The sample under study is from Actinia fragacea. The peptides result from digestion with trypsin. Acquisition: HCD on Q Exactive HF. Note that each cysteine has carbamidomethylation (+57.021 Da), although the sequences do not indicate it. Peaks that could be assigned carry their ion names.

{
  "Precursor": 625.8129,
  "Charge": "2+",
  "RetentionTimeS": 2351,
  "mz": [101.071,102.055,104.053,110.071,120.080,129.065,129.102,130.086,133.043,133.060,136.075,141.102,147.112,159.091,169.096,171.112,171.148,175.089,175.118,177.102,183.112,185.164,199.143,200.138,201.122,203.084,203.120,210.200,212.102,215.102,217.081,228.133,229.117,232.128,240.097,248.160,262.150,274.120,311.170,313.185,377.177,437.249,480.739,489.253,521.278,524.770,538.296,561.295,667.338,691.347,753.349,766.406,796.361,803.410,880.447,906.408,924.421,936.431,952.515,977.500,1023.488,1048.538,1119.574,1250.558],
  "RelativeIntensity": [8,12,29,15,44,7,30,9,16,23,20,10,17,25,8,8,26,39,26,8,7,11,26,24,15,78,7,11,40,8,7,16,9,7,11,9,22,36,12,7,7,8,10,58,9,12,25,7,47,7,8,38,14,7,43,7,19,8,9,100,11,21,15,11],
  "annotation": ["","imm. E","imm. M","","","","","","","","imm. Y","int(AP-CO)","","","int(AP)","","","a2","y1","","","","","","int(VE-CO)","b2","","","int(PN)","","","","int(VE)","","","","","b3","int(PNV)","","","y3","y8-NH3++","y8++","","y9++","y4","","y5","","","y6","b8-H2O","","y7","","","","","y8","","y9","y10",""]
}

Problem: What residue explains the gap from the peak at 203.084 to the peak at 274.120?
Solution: It works out to 71.036, which fits alanine (A) (residue mass 71.037).

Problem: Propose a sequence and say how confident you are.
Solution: MAAPNVETYVR (0.99)

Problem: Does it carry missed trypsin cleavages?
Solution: Missed sites: 0.